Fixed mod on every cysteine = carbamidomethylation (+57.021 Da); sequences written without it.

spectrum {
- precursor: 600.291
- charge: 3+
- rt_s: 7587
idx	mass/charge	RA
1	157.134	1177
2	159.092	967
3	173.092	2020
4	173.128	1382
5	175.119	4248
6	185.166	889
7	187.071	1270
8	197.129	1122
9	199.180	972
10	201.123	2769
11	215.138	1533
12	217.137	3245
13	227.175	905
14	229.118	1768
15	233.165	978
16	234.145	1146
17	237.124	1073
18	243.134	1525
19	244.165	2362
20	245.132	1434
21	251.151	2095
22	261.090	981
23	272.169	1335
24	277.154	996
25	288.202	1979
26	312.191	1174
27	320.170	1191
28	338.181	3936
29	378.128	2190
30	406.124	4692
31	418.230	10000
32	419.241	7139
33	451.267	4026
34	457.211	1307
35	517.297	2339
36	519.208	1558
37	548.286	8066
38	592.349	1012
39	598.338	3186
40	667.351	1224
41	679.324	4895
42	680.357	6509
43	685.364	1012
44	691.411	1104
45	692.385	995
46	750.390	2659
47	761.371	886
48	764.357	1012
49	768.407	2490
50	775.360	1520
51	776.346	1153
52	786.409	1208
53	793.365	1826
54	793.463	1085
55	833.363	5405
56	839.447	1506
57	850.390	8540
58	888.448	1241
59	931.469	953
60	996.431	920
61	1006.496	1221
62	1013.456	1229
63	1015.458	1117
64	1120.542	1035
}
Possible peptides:
1. SLHLFSTYGNMEMIR	99%
Modifications: none; Theoretical neutral mass: 1797.8542 Da; Bonds covered: 13 of 14; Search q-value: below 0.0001; Organism: Aquifex aeolicus; Precursor neutral mass: 1797.851 Da; Residues the ladder does not order: S1-L2
Fragment matches:
175.12: y1+
288.20: y2+
419.24: y3+
548.29: y4+
679.32: y5+
793.37: y6+
850.39: y7+
1013.46: y8+
201.12: b2+
338.18: b3+
451.27: b4+
598.34: b5+
685.36: b6+
786.41: b7+
1006.50: b9+
1120.54: b10+
775.36: y6-H2O+
776.35: y6-NH3+
833.36: y7-NH3+
996.43: y8-NH3+
320.17: b3-H2O+
667.35: b6-H2O+
768.41: b7-H2O+
931.47: b8-H2O+
173.13: a2+
217.14: int. MI-CO
245.13: int. MI
251.15: int. LH
261.09: int. ME

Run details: The sample was obtained from Aquifex aeolicus. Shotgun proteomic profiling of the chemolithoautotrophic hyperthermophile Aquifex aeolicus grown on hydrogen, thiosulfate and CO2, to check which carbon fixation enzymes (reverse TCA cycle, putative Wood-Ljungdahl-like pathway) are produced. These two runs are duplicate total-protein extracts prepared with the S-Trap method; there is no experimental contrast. Protein cleavage by trypsin. The instrument in this experiment was Q Exactive; ions were fragmented by HCD.